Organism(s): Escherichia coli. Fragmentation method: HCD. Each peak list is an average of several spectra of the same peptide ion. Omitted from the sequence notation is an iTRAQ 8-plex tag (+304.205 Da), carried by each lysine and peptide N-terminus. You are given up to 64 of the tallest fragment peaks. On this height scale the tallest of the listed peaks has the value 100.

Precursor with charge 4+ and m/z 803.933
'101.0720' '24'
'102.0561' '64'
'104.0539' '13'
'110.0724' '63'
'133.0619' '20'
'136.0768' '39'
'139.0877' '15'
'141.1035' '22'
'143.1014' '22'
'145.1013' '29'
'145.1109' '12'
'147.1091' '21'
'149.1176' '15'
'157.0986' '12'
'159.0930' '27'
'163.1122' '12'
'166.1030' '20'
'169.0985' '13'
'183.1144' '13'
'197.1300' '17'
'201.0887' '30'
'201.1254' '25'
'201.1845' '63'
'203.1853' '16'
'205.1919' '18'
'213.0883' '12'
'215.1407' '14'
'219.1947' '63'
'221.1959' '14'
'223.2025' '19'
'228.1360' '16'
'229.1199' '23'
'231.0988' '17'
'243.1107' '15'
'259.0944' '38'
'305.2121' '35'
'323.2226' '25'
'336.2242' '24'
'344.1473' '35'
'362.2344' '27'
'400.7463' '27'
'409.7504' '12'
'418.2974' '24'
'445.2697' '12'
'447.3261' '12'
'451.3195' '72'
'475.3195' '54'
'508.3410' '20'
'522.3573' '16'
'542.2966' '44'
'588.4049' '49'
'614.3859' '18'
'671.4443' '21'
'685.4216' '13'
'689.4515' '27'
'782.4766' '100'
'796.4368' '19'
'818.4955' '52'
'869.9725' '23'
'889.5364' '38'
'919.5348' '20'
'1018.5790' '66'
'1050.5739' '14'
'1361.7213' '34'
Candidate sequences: {"GLLTEAELDDIFSVQNLMHPAYK": "firm"}
Modified residues: only the fixed ones; Elemental formula: C131[13C]14H230N34[15N]2O43S; Monoisotopic mass: 3211.7049 Da; Explained intensity: 63%; From protein: Aspartate ammonia-lyase (aspA, P0AC38); Location: 446-468; Species: Escherichia coli; Stretches of unproven order: L8-D10, S13-L17
Peak assignments:
'101.0720' '24' [imm. Q]
'102.0561' '64' [imm. E]
'104.0539' '13' [imm. M]
'110.0724' '63' [imm. H]
'133.0619' '20' [n/a]
'136.0768' '39' [imm. Y]
'139.0877' '15' [n/a]
'141.1035' '22' [int. PA-CO]
'143.1014' '22' [n/a]
'145.1013' '29' [n/a]
'145.1109' '12' [n/a]
'147.1091' '21' [n/a]
'149.1176' '15' [n/a]
'157.0986' '12' [n/a]
'159.0930' '27' [n/a]
'163.1122' '12' [n/a]
'166.1030' '20' [n/a]
'169.0985' '13' [int. PA]
'183.1144' '13' [n/a]
'197.1300' '17' [int. LT-H2O]
'201.0887' '30' [int. EA]
'201.1254' '25' [int. LD-CO]
'201.1845' '63' [n/a]
'203.1853' '16' [n/a]
'205.1919' '18' [n/a]
'213.0883' '12' [int. TE-H2O]
'215.1407' '14' [int. LT]
'219.1947' '63' [n/a]
'221.1959' '14' [n/a]
'223.2025' '19' [n/a]
'228.1360' '16' [int. VQ]
'229.1199' '23' [int. LD]
'231.0988' '17' [int. TE]
'243.1107' '15' [int. QN]
'259.0944' '38' [n/a]
'305.2121' '35' [tag ion]
'323.2226' '25' [n/a]
'336.2242' '24' [n/a]
'344.1473' '35' [int. LDD]
'362.2344' '27' [b1]
'400.7463' '27' [n/a]
'409.7504' '12' [n/a]
'418.2974' '24' [n/a]
'445.2697' '12' [n/a]
'447.3261' '12' [a2]
'451.3195' '72' [y1]
'475.3195' '54' [b2]
'508.3410' '20' [n/a]
'522.3573' '16' [n/a]
'542.2966' '44' [n/a]
'588.4049' '49' [b3]
'614.3859' '18' [y2]
'671.4443' '21' [b4-H2O]
'685.4216' '13' [y3]
'689.4515' '27' [b4]
'782.4766' '100' [y4]
'796.4368' '19' [y11++]
'818.4955' '52' [b5]
'869.9725' '23' [y12++]
'889.5364' '38' [b6]
'919.5348' '20' [y5]
'1018.5790' '66' [b7]
'1050.5739' '14' [y6]
'1361.7213' '34' [b10]